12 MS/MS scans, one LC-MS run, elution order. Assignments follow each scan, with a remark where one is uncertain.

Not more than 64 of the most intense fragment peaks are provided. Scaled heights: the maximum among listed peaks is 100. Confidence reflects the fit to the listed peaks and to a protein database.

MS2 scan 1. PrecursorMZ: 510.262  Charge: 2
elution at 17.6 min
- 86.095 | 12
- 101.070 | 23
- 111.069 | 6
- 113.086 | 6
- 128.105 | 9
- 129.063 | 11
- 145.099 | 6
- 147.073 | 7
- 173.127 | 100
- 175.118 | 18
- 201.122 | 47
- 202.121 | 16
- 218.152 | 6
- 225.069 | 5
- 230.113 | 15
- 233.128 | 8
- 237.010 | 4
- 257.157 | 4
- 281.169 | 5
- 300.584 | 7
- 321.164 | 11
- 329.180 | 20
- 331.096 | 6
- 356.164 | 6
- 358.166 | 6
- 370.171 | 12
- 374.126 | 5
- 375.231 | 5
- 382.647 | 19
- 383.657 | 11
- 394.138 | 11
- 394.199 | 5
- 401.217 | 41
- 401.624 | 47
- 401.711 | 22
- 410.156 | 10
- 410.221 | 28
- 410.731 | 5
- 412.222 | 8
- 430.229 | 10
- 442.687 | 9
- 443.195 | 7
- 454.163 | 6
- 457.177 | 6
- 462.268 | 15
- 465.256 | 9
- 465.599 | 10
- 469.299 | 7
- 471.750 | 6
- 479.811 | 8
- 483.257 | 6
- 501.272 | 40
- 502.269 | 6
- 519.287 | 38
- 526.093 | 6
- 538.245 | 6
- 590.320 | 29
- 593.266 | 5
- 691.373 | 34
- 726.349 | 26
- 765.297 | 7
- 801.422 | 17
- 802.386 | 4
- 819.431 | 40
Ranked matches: unassigned

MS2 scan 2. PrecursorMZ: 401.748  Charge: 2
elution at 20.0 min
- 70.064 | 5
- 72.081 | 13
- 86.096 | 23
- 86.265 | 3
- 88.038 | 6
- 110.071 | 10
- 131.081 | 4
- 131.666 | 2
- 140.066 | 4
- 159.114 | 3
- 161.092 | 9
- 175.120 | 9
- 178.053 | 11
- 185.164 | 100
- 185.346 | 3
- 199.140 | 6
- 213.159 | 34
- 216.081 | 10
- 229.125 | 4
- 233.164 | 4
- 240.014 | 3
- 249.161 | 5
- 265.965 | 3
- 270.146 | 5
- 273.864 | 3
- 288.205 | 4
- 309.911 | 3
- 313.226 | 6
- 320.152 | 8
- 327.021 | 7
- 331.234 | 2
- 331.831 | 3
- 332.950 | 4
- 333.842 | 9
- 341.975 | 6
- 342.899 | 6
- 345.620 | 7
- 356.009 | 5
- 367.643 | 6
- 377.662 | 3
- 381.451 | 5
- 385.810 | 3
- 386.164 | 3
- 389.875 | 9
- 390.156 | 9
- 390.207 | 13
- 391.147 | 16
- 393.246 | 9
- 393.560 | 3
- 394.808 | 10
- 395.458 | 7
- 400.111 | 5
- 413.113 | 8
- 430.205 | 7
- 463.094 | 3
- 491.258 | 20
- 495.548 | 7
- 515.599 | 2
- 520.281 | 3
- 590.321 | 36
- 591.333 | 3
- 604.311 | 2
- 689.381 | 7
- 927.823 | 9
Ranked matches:
* LVVTSGAR (75%)
Matched peaks: 72.08 [immonium V] | 86.10 [immonium L/I] | 175.12 [y1] | 185.16 [a2] | 213.16 [b2] | 229.13 [y2-NH3] | 390.21 [y4] | 491.26 [y5] | 590.32 [y6] | 689.38 [y7]

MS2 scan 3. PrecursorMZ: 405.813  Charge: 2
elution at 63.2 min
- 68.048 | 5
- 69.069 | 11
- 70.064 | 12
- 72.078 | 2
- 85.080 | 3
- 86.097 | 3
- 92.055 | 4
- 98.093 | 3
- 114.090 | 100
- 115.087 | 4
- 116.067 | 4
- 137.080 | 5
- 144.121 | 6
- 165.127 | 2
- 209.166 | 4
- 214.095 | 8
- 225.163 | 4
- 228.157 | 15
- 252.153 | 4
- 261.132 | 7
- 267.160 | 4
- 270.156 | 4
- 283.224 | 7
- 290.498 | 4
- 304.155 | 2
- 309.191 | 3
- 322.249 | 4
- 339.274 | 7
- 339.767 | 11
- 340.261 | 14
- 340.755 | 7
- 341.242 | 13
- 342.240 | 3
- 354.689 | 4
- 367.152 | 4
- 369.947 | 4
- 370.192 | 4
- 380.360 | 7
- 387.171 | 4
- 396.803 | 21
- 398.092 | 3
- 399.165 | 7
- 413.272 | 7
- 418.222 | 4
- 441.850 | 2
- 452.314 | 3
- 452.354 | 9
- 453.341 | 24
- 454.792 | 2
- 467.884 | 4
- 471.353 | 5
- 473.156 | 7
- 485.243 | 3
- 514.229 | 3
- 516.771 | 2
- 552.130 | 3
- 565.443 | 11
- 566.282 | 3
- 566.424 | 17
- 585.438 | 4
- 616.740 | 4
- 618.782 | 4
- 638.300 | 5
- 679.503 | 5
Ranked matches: no peptide assigned

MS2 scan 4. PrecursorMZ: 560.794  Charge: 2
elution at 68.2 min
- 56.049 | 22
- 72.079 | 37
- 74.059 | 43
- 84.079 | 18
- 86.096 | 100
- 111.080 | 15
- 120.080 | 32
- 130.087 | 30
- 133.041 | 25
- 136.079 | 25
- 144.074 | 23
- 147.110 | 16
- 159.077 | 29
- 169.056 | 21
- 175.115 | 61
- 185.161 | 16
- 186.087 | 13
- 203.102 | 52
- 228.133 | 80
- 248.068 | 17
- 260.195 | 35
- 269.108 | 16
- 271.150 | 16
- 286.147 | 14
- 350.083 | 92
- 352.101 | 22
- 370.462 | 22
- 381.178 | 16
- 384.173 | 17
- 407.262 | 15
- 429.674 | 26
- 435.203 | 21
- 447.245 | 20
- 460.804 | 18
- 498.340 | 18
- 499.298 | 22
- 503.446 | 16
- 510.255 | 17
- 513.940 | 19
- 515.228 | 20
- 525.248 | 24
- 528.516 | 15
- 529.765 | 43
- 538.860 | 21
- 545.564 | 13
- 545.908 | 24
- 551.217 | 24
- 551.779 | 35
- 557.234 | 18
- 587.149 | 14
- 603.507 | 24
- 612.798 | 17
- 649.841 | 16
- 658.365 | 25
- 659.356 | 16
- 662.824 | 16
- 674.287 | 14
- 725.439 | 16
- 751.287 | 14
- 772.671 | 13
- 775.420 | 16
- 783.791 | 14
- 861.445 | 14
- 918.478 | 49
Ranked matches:
* TTGSGFYFLK (65%)
Matched peaks: 74.06 [a1] | 84.08 [immonium K-NH3] | 86.10 [immonium L/I] | 120.08 [immonium F] | 130.09 [y1-NH3] | 147.11 [y1] | 203.10 [b2] | 260.20 [y2] | 407.26 [y3] | 510.26 [y9(2+)] | 515.23 [int(GFYF)] | 551.78 [prec-H2O(2+)] | 861.45 [y7] | 918.48 [y8]

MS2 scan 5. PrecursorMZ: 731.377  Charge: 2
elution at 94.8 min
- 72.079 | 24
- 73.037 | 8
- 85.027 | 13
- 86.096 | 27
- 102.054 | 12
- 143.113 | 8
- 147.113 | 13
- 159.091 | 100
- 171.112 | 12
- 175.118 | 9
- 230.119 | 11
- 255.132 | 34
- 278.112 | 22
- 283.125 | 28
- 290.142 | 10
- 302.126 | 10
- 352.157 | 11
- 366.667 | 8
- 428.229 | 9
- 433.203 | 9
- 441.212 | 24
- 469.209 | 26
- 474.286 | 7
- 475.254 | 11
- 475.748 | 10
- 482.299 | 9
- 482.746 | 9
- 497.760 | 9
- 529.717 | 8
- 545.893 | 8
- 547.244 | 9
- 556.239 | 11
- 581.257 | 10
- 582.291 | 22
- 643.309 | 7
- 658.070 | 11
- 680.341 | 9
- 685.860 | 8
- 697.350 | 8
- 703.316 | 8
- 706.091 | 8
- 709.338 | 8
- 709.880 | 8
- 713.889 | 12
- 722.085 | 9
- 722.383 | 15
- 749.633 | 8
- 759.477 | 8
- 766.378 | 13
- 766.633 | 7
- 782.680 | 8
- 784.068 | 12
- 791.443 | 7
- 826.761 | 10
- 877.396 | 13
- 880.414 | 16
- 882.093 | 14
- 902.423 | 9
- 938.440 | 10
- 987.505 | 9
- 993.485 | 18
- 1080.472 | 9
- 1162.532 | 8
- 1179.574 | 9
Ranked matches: no reliable match

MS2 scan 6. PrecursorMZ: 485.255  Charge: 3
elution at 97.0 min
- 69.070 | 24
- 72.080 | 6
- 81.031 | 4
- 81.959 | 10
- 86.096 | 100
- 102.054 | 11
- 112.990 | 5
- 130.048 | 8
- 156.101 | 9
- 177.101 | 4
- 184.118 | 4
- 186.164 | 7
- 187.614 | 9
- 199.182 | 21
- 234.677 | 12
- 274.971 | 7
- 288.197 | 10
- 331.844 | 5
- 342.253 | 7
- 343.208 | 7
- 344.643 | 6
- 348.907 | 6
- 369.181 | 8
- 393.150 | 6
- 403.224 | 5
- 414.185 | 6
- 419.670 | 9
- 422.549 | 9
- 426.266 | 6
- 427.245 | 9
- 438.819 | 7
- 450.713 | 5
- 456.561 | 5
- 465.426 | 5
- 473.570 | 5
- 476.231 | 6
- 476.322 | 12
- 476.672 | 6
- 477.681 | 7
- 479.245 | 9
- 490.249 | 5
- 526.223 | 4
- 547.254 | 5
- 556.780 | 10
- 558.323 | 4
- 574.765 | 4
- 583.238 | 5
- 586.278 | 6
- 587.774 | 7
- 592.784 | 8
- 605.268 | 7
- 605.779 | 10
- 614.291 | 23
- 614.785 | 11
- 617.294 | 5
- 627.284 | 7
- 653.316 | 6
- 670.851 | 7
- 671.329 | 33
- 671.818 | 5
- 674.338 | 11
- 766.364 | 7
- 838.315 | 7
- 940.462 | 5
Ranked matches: none found

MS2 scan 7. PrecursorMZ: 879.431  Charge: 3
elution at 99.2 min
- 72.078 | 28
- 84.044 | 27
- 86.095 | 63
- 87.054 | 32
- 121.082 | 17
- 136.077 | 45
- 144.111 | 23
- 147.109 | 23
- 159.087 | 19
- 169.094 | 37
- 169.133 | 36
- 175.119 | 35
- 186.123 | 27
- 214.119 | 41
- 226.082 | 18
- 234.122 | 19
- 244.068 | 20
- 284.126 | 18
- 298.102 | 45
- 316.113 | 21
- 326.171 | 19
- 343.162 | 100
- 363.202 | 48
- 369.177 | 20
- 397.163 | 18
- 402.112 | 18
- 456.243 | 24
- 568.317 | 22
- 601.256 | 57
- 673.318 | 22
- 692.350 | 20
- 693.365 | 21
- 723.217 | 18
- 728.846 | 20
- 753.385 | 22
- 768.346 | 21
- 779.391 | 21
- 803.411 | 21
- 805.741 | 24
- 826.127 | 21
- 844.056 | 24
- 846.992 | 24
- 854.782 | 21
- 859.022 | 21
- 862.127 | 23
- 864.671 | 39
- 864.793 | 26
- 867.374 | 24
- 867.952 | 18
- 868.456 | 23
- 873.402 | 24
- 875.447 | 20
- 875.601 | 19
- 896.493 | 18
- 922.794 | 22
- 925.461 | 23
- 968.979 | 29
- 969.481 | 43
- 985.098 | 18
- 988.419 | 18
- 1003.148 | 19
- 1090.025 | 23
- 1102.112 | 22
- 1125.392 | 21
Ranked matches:
* EGEVWVSDPIPMDETVVALAHDAR (60%)
Matched peaks: 72.08 [immonium V] | 84.04 [immonium E-H2O] | 86.10 [immonium L/I] | 175.12 [y1] | 298.10 [b3-H2O] | 316.11 [b3] | 601.26 [b5] | 753.39 [y7] | 867.95 [y16(2+)] | 868.46 [y16(2+)+i] | 925.46 [y17(2+)] | 968.98 [y18(2+)] | 969.48 [y18(2+)+i]

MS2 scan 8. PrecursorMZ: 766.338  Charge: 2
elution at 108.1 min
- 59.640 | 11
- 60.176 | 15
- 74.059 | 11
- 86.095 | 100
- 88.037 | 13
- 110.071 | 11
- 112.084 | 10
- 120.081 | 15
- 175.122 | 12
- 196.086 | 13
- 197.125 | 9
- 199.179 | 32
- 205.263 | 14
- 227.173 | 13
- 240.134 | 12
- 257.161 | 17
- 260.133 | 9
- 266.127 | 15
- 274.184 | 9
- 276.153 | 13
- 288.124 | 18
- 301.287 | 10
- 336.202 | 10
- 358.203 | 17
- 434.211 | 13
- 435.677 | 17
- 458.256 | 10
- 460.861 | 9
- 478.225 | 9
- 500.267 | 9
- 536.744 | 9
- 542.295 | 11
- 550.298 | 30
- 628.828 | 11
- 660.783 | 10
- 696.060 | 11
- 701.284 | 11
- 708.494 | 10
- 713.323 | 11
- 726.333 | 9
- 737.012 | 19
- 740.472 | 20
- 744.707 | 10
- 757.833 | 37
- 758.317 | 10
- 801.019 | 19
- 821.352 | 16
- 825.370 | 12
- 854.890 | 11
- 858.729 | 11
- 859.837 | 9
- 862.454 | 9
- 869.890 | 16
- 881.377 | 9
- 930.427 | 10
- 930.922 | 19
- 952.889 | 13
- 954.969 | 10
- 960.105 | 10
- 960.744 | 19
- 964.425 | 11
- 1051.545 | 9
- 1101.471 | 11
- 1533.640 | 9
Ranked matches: unidentified

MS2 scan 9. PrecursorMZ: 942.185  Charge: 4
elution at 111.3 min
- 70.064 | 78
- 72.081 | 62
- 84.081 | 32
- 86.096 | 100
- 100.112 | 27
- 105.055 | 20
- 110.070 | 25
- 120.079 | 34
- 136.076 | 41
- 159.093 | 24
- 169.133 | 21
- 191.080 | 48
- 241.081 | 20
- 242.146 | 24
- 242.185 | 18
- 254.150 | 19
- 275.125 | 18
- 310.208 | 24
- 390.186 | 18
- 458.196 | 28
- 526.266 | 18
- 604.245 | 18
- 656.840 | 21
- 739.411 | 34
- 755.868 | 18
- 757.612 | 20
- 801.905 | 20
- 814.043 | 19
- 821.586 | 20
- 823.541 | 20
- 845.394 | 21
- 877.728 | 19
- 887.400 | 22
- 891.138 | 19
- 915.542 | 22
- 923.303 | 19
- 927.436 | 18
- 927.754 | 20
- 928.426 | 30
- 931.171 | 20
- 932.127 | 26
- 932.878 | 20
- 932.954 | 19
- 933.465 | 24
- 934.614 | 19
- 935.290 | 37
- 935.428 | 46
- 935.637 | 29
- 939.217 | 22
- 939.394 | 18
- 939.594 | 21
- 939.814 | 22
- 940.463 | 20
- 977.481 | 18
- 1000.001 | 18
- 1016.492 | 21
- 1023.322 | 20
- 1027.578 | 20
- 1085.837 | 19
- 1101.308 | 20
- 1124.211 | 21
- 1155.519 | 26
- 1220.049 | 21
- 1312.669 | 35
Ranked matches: no reliable match

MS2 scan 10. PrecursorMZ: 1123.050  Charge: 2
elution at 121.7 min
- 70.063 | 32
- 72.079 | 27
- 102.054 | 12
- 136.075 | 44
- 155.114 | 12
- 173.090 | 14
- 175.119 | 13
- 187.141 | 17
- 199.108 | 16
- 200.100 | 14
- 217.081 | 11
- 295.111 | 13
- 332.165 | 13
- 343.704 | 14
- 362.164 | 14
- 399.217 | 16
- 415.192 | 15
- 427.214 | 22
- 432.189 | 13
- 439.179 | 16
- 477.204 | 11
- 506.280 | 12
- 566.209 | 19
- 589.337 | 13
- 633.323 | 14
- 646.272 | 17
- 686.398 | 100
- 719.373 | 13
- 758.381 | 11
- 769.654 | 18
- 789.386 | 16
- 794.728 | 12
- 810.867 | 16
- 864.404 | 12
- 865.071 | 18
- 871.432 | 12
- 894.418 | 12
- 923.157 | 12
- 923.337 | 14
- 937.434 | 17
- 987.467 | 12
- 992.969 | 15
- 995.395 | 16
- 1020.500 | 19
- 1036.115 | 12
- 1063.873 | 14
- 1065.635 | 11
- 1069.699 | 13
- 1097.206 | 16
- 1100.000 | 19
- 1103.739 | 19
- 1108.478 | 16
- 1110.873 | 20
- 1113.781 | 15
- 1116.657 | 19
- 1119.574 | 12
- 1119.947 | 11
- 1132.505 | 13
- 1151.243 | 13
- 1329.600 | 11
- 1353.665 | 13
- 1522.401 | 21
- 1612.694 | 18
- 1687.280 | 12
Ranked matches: unassigned

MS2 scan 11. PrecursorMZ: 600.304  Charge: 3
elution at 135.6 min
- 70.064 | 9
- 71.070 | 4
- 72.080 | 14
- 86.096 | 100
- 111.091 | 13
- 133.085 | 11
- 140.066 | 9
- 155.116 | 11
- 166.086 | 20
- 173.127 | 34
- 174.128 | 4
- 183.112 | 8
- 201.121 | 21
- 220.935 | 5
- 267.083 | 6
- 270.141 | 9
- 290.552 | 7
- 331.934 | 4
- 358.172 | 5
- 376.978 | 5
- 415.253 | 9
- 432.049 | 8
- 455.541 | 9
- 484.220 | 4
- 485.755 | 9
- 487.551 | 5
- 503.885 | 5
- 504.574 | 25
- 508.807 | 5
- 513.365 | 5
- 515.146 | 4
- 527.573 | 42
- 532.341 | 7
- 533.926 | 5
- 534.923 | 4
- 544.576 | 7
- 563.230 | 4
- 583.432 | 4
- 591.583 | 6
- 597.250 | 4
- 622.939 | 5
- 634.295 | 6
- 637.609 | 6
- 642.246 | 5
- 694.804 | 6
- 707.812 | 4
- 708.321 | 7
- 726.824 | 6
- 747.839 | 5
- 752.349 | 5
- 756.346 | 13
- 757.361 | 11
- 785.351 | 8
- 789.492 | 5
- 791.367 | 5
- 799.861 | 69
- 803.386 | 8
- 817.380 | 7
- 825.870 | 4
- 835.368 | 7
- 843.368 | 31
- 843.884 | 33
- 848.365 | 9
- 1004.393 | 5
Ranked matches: no confident match

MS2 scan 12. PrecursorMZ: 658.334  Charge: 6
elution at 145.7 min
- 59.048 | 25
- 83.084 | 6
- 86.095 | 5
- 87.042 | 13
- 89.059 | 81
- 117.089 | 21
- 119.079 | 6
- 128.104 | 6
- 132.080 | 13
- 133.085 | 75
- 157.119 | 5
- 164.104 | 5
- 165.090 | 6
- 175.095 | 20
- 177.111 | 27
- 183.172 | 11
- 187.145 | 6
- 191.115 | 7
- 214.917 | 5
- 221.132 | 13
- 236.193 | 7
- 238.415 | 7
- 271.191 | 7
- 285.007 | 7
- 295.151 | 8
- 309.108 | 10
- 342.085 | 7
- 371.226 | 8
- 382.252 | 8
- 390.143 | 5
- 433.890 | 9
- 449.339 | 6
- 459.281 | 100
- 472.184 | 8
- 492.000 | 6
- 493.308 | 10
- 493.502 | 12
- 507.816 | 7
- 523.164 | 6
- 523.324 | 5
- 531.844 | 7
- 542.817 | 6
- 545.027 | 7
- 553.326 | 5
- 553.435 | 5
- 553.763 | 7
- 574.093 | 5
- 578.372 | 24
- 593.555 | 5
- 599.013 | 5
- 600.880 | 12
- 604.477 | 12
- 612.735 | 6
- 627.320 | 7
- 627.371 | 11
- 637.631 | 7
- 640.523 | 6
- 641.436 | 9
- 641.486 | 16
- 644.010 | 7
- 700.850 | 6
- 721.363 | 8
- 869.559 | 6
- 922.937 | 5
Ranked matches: unknown

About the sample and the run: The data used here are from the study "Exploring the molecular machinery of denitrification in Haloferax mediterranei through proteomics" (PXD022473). Organism(s): Haloferax mediterranei ATCC 33500. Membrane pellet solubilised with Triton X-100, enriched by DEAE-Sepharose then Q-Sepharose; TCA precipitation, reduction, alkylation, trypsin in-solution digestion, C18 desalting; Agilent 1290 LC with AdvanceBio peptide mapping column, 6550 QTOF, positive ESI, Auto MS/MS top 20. The sample: strain: R-4 (ATCC 33500); material: membrane fraction (detergent micelles); genotype: wild type; treatment: anaerobic with 50 mM nitrate (denitrifying); time: 6 days anaerobic incubation; medium: 20% salt water with 0.5% yeast extract; extract: Triton X-100 solubilised membrane proteins; method: reversed-phase peptide LC, positive ESI QTOF, Auto MS/MS. Proteolysis: trypsin. For these spectra the fragmentation method was CID.